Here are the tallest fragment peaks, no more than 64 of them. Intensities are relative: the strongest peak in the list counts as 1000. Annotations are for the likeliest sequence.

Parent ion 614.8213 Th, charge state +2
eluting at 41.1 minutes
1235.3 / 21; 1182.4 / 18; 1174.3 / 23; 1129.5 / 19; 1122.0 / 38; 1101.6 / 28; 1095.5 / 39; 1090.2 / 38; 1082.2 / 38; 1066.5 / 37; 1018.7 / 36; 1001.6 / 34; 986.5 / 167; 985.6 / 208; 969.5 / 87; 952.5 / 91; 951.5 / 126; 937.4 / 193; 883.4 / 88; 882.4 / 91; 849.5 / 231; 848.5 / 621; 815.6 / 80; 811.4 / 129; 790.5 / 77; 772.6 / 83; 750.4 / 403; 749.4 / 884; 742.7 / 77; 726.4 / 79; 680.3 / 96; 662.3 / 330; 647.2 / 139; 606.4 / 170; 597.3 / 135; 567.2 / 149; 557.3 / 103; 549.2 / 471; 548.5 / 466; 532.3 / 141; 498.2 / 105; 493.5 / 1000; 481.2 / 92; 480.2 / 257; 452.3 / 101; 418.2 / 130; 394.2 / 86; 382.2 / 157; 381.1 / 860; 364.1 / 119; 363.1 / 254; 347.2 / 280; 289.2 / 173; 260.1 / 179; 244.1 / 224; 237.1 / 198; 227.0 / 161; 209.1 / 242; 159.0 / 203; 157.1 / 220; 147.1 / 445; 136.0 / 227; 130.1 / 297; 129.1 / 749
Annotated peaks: y1-H2O at 129.1, y1 at 147.1, b2-NH3 at 227.0, b2 at 244.1, y2 at 260.1, y3 at 347.2, b3-H2O at 363.1, b3 at 381.1, b3 isotope at 382.2, y4 at 418.2, a4 at 452.3, b4 at 480.2, b4 isotope at 481.2, y9^2+ at 493.5, y5-NH3 at 532.3, y10-H2O^2+ at 548.5, y5 at 549.2, y10^2+ at 557.3, b5 at 567.2, y6 at 662.3, b6 at 680.3, y7 at 749.4, y7 isotope at 750.4, b7 at 811.4, y8 at 848.5, y8 isotope at 849.5, b8 at 882.4, b9-H2O at 951.5, b9-H2O isotope at 952.5, b9 at 969.5, y9 at 985.6, y9 isotope at 986.5, y10-H2O at 1095.5
Best hit: DQHVSIMASLK
Probability correct: 0.99
Mods: none | Calculated mass: 1227.6282 Da | Mass error: -0.1 ppm | Intensity explained: 75% | Protein: Microtubule-associated protein 6 (Map6, Q7TSJ2) | Taxon: Mus musculus | Residues the ladder does not order: none

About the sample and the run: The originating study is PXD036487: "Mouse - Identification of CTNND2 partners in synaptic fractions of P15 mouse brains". Sample organism: Mus musculus. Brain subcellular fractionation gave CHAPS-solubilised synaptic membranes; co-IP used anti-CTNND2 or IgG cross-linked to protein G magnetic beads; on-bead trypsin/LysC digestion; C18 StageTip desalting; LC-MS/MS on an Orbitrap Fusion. The protease here was trypsin. The instrument was Orbitrap Fusion, and the fragmentation method was HCD. Fragment m/z values are accurate only to about 0.5.